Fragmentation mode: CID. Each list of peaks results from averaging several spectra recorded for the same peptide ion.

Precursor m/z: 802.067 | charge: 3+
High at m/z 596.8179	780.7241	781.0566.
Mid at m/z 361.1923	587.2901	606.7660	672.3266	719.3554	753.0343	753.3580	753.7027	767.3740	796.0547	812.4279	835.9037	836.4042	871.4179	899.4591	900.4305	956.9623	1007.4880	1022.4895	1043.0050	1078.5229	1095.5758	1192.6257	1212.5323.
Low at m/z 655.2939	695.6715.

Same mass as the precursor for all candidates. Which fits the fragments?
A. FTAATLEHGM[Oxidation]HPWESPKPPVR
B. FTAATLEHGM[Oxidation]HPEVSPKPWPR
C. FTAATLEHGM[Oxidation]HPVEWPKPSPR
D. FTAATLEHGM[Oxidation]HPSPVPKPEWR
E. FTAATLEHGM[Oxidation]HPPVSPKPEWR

Result: E, FTAATLEHGM[Oxidation]HPPVSPKPEWR. The b and y ion matches total 14 for A, 14 for B, 14 for C, 18 for D and 20 for E.

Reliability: confident
Peaks accounted for: y2 361.1923; y4 587.2901; y10++ 596.8179; b11++ 606.7660; b12++ 655.2939; y18+++ 695.6715; y19+++ 719.3554; y20+++ 753.0343; b14++ 753.3580; y13++ 767.3740; prec-CH4SO+++ 780.7241; prec-CH4SO+++ M+1 781.0566; prec-H2O+++ 796.0547; y6 812.4279; y14++ 835.9037; y14++ M+1 836.4042; b8 871.4179; y7 899.4591; y15++ 900.4305; y16++ 956.9623; y17++ 1007.4880; b19++ 1022.4895; y18++ 1043.0050; y19++ 1078.5229; y9 1095.5758; y10 1192.6257; b11 1212.5323